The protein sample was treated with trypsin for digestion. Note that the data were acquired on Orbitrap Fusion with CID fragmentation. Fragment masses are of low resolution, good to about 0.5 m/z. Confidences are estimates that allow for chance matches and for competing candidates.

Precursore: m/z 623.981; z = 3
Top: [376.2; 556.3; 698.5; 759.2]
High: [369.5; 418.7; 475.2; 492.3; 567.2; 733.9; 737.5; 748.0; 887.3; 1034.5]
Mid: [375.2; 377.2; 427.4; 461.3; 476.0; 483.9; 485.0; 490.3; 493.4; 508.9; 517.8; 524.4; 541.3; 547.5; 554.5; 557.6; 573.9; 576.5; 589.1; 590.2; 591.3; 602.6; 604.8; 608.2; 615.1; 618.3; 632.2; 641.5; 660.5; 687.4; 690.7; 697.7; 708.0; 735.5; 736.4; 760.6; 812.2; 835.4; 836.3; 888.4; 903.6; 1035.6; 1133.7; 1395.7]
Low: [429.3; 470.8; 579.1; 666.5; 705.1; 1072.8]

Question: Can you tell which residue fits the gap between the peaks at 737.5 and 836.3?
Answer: Gap of 98.8 observed, consistent with residue mass 99.1 for valine (V).

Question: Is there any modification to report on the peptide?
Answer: Yes. On the peptide: carbamidomethylation on C1, oxidation on M12 and a TMT 6/10/11-plex tag on K14.

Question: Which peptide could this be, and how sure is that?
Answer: C[Carbamidomethyl]GEEIAVQFVDM[Oxidation]VK[TMT6plex]
Match confidence: 0.99
Not ruled out: n/a

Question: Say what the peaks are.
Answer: 376.2: y1, 556.3: y7²⁺, 759.2: b7, 737.5: y4, 567.2: b10²⁺, 369.5: y4²⁺, 748.0: b13²⁺, 1034.5: b9, 492.3: y6²⁺, 475.2: y2, 887.3: b8, 418.7: y5²⁺, 1133.7: b10, 641.5: y9²⁺, 660.5: b6, 836.3: y5, 377.2: y1+i, 589.1: b5, 888.4: b8+i, 508.9: b9-H2O²⁺, 517.8: b9²⁺, 547.5: y7-H2O²⁺, 1395.7: b12, 1035.6: b9+i

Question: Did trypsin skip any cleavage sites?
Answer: None were missed.

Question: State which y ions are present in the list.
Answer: y1, y2, y4, y5, y6, y7 and y9.

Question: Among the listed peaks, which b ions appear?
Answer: b5, b6, b7, b8, b9, b10, b12 and b13.

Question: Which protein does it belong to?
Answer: D-3-phosphoglycerate dehydrogenase (PHGDH, O43175), residues 295 to 308.